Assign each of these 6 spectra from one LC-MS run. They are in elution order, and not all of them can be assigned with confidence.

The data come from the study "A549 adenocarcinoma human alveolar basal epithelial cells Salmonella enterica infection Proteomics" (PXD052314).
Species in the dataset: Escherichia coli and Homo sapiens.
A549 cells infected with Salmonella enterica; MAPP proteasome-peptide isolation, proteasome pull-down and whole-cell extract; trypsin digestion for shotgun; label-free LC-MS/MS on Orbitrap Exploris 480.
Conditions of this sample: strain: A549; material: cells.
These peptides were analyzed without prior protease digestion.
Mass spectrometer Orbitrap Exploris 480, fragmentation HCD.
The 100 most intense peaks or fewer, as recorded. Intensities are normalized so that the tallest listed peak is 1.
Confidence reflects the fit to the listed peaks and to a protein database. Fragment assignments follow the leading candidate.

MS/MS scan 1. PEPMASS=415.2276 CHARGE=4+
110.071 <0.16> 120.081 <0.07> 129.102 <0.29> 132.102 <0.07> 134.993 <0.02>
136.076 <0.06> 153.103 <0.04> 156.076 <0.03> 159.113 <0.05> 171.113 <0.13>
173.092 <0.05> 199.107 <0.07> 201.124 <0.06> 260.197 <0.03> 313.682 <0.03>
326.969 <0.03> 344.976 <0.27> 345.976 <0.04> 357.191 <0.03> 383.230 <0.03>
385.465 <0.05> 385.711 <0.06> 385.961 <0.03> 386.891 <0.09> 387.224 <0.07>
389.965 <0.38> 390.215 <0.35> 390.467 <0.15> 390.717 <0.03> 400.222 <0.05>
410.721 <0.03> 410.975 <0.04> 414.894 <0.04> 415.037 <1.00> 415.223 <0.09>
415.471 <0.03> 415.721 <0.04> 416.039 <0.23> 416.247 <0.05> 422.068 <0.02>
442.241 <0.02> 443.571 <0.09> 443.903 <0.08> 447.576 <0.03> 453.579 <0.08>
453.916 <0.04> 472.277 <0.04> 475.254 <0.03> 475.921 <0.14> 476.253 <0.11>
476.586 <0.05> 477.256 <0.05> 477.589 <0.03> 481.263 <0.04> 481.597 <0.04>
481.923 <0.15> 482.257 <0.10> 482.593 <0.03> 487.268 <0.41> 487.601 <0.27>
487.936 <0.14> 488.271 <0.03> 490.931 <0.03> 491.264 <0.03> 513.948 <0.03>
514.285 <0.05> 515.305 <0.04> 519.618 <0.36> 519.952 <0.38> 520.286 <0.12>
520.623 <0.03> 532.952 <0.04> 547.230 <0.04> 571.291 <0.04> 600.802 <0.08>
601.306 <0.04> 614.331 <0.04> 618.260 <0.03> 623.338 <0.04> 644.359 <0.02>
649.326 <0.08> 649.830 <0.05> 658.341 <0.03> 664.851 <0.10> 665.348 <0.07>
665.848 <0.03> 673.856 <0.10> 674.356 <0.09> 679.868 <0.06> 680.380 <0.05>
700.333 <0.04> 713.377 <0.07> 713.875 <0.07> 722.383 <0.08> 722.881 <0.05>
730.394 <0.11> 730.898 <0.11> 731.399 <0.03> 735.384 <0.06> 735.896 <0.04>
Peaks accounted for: no assignments
Best hit: none found

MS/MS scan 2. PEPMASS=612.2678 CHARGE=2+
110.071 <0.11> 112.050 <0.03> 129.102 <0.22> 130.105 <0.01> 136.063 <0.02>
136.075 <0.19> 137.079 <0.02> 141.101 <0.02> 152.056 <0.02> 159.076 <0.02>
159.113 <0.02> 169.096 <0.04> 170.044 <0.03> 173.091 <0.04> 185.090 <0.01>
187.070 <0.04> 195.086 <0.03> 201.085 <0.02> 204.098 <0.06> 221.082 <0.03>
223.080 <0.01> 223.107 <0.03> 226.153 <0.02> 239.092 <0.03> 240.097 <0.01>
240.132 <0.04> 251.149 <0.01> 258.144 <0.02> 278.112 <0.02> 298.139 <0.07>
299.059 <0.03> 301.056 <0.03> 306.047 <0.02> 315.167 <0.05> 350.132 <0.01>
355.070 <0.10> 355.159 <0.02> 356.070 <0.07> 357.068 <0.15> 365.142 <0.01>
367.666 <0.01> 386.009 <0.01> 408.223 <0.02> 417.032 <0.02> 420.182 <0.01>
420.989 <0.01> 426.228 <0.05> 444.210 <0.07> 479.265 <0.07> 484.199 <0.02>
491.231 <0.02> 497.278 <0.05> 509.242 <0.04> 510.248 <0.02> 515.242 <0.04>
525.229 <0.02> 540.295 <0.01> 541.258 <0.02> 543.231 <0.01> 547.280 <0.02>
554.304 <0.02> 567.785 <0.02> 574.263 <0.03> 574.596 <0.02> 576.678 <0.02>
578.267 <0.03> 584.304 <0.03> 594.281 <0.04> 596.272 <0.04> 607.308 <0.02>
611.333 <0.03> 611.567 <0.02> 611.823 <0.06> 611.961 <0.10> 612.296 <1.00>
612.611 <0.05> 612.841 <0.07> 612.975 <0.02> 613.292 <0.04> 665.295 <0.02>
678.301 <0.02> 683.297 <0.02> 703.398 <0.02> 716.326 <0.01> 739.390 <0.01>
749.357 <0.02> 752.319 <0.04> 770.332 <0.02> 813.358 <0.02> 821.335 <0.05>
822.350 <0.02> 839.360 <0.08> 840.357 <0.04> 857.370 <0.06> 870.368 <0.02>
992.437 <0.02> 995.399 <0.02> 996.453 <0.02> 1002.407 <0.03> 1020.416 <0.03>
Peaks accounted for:
m/z 204.098: y2 +NA
m/z 195.086: b2 +GH
m/z 509.242: b6
m/z 596.272: b7 +S
m/z 683.297: b8 +S
m/z 770.332: b9 +S
m/z 857.370: b10 +S
m/z 1020.416: b11 +Y
m/z 187.070: y2-NH3
m/z 350.132: y3-NH3
m/z 491.231: b6-H2O
m/z 578.267: b7-H2O
m/z 665.295: b8-H2O
m/z 752.319: b9-H2O
m/z 839.360: b10-H2O
m/z 420.182: b10-H2O(2+)
m/z 1002.407: b11-H2O
m/z 992.437: a11
m/z 240.132: internal GTV-H2O
m/z 258.144: internal GTV
m/z 365.142: internal SYN
m/z 110.071: imm(H)
m/z 136.075: imm(Y)
m/z 137.079: imm(Y) isotope
m/z 510.248: b6 isotope
m/z 840.357: b10-H2O isotope
Best hit: GHGGTVSSSSYNA
Match confidence: very strong
Could also be: none
PTMs: none; Theoretical neutral mass: 1222.5214 Da; Mass error: -0.3 ppm

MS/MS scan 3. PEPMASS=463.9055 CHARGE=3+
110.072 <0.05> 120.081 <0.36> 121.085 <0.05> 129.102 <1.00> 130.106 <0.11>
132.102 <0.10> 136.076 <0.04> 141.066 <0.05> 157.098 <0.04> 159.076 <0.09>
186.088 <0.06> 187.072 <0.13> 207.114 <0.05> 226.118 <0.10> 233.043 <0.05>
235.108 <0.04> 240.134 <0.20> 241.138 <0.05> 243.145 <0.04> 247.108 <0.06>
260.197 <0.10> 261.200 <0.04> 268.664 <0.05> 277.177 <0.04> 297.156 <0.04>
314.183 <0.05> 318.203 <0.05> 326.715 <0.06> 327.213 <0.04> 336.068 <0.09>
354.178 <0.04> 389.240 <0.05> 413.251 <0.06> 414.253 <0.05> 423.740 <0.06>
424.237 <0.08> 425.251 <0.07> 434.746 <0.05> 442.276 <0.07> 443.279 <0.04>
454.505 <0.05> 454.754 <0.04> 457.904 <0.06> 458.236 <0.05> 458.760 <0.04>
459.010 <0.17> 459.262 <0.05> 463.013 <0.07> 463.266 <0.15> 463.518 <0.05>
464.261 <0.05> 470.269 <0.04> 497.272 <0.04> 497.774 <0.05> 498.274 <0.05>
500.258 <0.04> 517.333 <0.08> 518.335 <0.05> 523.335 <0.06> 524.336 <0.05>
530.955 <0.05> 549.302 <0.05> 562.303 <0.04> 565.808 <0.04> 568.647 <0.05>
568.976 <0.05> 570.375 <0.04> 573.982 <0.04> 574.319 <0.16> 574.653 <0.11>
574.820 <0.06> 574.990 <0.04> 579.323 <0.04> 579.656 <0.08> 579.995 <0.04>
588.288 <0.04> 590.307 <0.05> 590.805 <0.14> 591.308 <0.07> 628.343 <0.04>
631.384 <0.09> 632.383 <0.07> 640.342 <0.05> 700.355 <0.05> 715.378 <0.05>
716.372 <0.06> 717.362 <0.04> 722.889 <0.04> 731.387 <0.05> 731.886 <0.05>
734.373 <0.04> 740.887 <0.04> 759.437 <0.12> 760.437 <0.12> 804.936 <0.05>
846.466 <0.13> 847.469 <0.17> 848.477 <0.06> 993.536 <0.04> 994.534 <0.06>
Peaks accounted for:
m/z 129.102: b2(2+) +KK
m/z 760.437: b6
m/z 847.469: b7 +S
m/z 424.237: b7(2+)
m/z 994.534: b8 +F
m/z 497.774: b8(2+)
m/z 457.904: precursor-H2O(3+)
m/z 120.081: imm(F)
m/z 136.076: imm(Y)
m/z 121.085: imm(F) isotope
m/z 458.236: precursor-H2O(3+) isotope
m/z 498.274: b8(2+) isotope
m/z 848.477: b7 isotope
Best hit: KKNIFESFVDY
Match confidence: weak
Could also be: none
Apparently also in the isolation window: KKGQKVGEFSGANKEKL (4+), giving y1 132.102, y2 260.197, y3 389.240, b4 442.276, y4 517.333, b5 570.375, y7 759.437, y8 846.466, y9 993.536

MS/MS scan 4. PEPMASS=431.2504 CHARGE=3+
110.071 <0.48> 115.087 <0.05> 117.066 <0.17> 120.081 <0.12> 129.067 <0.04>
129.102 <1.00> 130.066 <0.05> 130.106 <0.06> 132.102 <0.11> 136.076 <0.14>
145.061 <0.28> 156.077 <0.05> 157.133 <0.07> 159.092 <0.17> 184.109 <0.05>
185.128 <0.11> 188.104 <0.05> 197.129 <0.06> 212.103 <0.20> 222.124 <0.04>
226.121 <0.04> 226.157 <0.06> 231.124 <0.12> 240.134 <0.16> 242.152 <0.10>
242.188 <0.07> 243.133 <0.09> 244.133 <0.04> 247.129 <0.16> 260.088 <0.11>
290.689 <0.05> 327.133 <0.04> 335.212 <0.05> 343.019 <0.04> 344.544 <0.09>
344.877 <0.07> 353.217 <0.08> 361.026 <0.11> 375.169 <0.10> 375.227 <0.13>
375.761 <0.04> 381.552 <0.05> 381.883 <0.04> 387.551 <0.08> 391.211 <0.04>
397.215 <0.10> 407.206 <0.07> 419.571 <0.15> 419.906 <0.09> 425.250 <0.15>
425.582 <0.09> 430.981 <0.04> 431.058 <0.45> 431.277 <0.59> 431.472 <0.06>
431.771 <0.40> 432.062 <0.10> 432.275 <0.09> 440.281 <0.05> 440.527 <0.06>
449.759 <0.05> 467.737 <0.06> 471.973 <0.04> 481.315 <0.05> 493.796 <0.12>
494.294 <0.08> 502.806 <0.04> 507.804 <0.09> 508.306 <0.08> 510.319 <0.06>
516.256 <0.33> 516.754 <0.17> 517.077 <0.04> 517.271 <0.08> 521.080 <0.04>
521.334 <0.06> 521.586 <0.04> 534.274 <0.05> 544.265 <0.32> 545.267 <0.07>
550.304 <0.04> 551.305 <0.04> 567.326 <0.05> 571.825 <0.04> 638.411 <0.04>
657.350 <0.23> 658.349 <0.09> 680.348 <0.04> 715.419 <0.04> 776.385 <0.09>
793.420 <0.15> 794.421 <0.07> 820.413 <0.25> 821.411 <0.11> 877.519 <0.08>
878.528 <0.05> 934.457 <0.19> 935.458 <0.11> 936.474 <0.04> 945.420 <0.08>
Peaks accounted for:
m/z 132.102: y1 +L
m/z 397.215: y3 +HQ
m/z 567.326: y5 +GL
m/z 793.420: y7 +PE
m/z 242.152: y2-H2O
m/z 243.133: y2-NH3
m/z 550.304: y5-NH3
m/z 776.385: y7-NH3
m/z 240.134: b2-H2O
m/z 353.217: b3-H2O
m/z 481.315: b4-H2O
m/z 877.519: b8-H2O
m/z 571.825: b10-H2O(2+)
m/z 425.250: precursor-H2O(3+)
m/z 110.071: imm(H)
m/z 425.582: precursor-H2O(3+) isotope
m/z 794.421: y7 isotope
m/z 878.528: b8-H2O isotope
Best hit: EKLKPEGLHQL
Match confidence: strong
Could also be: none
PTMs: none; Theoretical neutral mass: 1290.7296 Da; Mass error: -0.2 ppm
Apparently also in the isolation window: SGDPNYLHRMT (3+), giving b2 145.061, b3 260.088, y3 407.206, y4 544.265, y5 657.350, y6 820.413, y7 934.457

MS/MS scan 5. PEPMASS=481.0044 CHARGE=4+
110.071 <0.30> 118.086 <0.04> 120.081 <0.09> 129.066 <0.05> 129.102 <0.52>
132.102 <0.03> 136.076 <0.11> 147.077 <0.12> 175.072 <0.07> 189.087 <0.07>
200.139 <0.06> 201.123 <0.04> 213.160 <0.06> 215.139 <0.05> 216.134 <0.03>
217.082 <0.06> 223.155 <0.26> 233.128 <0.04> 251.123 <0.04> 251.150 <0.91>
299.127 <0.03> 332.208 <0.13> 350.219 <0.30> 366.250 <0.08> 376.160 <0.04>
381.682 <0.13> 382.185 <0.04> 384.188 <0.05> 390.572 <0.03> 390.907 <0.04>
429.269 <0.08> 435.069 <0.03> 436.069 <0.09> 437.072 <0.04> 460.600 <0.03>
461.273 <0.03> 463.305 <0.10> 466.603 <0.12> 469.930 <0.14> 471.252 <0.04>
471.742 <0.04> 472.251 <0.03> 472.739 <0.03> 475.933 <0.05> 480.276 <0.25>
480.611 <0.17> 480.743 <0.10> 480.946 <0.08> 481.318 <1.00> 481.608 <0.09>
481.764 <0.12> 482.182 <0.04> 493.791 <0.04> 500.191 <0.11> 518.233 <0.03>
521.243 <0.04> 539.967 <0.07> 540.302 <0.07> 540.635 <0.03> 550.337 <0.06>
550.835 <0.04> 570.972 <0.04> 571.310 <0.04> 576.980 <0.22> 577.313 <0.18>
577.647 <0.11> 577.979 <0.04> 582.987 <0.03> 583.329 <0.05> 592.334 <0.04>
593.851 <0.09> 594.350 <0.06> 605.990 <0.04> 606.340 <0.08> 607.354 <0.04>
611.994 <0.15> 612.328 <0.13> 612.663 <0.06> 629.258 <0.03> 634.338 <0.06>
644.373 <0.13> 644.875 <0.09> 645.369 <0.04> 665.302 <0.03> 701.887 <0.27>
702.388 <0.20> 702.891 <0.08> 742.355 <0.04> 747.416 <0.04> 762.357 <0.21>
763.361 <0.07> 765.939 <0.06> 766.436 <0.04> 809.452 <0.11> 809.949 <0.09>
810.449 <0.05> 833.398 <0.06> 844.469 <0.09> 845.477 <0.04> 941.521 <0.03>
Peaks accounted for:
m/z 132.102: y1 +L
m/z 429.269: y7(2+)
m/z 493.791: y8(2+) +E
m/z 550.337: y9(2+) +L
m/z 593.851: y10(2+) +S
m/z 644.373: y11(2+) +T
m/z 701.887: y12(2+) +D
m/z 765.939: y13(2+) +K
m/z 809.452: y14(2+) +S
m/z 539.967: y14(3+)
m/z 582.987: y15(3+) +E
m/z 611.994: y16(3+) +S
m/z 175.072: b2 +SS
m/z 251.123: b5-H2O(2+)
m/z 147.077: a2
m/z 540.302: y14(3+) isotope
m/z 540.635: y14(3+) 2nd isotope
m/z 550.835: y9(2+) isotope
m/z 594.350: y10(2+) isotope
m/z 612.328: y16(3+) isotope
m/z 612.663: y16(3+) 2nd isotope
m/z 644.875: y11(2+) isotope
m/z 702.388: y12(2+) isotope
m/z 702.891: y12(2+) 2nd isotope
m/z 766.436: y13(2+) isotope
m/z 809.949: y14(2+) isotope
m/z 810.449: y14(2+) 2nd isotope
Best hit: SSESKDTSLETRRQLAL
Match confidence: very strong
Could also be: none
PTMs: none; Theoretical neutral mass: 1919.9912 Da; Mass error: -1.4 ppm

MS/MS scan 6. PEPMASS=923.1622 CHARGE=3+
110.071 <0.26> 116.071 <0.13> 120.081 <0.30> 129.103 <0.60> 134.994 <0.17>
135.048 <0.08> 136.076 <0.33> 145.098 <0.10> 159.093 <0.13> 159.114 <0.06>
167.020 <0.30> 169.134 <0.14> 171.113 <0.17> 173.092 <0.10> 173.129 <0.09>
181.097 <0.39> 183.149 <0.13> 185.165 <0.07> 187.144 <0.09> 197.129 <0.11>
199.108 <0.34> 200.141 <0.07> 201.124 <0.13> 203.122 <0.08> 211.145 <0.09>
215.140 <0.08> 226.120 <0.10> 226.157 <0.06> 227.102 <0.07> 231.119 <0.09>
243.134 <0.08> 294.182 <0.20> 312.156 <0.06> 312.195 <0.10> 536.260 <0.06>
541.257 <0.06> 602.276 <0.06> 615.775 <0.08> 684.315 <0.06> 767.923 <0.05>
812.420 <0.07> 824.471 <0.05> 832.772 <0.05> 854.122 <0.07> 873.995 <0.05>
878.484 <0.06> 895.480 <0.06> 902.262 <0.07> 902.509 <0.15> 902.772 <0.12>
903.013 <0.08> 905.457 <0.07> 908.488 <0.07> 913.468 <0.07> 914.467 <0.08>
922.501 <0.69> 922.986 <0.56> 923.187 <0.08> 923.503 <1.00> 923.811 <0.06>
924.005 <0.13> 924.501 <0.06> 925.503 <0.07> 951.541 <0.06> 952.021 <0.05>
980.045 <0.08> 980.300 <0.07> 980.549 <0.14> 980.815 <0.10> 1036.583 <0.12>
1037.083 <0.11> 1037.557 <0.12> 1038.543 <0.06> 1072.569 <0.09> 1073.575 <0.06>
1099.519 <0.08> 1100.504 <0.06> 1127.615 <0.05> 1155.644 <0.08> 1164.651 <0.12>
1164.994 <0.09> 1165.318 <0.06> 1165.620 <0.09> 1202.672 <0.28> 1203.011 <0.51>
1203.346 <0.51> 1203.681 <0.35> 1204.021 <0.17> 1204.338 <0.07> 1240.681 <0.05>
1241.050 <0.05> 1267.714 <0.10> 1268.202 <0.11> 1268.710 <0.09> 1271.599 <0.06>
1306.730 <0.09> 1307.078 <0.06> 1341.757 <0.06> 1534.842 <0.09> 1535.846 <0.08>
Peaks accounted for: no assignments
Best hit: no confident match